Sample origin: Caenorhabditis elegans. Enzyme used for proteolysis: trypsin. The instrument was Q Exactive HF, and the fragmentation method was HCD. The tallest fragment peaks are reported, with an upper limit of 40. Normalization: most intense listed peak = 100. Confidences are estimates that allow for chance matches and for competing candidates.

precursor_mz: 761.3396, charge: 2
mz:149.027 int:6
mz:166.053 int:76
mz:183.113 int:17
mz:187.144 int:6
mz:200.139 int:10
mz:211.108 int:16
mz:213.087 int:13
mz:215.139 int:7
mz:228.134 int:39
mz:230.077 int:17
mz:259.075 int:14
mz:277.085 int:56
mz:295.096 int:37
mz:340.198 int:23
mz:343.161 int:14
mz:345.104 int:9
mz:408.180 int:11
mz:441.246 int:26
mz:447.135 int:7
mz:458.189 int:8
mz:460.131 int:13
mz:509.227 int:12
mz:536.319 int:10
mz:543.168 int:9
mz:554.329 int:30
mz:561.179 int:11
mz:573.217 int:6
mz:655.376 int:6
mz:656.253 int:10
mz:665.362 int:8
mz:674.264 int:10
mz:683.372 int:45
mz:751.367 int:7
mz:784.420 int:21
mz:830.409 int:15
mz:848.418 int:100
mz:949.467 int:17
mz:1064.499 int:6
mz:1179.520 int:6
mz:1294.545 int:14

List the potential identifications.
1. INDDDTPK[GG]TLEM[Oxidation] 99%

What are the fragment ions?
166.053: y1
187.144: int TL-28
200.139: a2
211.108: b2-17
215.139: int TL
228.134: b2
230.077: int ND
277.085: y2-18
295.096: y2
340.198: int PK[GG]
343.161: b3
345.104: int NDD
408.180: y3
441.246: int TPK[GG]
447.135: int DDDT
458.189: b4
460.131: int NDDD
509.227: y4
554.329: int PK[GG]TL
573.217: b5
656.253: b6-18
674.264: b6
683.372: int PK[GG]TLE
751.367: y5
784.420: y6-64
830.409: y6-18
848.418: y6
949.467: y7
1064.499: y8
1179.520: y9
1294.545: y10

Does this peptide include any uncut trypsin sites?
Count: 0.

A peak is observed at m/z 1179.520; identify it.
m/z 1179.520, ion y9, the last 9 residues (DDTPKTLEM), charge 1+.